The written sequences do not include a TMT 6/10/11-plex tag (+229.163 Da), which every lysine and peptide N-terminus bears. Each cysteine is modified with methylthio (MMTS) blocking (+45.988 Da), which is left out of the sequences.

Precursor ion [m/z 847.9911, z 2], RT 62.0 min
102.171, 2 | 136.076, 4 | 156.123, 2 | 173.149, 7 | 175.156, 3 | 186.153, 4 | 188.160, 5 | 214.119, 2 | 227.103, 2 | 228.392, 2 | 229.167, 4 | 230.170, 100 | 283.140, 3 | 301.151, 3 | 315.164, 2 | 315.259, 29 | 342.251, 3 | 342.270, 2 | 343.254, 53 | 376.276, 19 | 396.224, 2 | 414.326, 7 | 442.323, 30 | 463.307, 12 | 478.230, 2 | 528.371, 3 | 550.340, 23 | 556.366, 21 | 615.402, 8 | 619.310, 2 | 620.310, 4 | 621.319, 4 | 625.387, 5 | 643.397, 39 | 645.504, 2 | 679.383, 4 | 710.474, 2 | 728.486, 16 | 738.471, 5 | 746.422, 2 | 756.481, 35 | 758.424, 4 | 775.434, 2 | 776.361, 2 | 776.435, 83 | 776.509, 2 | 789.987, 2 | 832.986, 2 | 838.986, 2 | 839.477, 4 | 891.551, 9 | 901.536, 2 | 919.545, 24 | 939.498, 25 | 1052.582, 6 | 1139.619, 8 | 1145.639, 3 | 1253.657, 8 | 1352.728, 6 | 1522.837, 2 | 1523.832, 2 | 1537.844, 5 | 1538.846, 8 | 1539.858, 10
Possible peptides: {"LVNSLYPESSK": "99%"}
Calculated monoisotopic mass: 1693.9656 Da
Intensity explained: 87%
Cleavages seen: 10 of 10
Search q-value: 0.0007
Precursor neutral mass: 1693.968 Da
Fragment ions:
y(1) +K	376.276
y(2) +S	463.307
y(3) +S	550.340
y(4) +E	679.383
y(5) +P	776.435
y(6) +Y	939.498
y(7) +L	1052.582
y(8) +S	1139.619
y(9) +N	1253.657
y(10) +V	1352.728
b(1) +L	343.254
b(2) +V	442.323
b(3) +N	556.366
b(4) +S	643.397
b(5) +L	756.481
b(6) +Y	919.545
b(8) +PE	1145.639
y(5)-H2O	758.424
b(4)-H2O	625.387
b(5)-H2O	738.471
b(6)-H2O	901.536
a(1)	315.259
a(2)	414.326
a(3)	528.371
a(4)	615.402
a(5)	728.486
a(6)	891.551
precursor-H2O²⁺	838.986
precursor-NH3²⁺	839.477
VN internal	214.119
PE internal	227.103
VNS-H2O internal	283.140
VNS internal	301.151
NSL internal	315.164
NSLY internal	478.230
imm. Y	136.076
tag ion	230.170

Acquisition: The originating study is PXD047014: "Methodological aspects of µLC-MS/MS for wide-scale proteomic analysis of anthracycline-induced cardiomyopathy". The biological material was derived from Oryctolagus cuniculus. Sample conditions: strain: New Zealand White; material: left ventricular myocardium; tmt channels: daunorubicin-treated and saline control, 3 animals each. The proteins underwent trypsin digestion. Instrument: Q Exactive, HCD.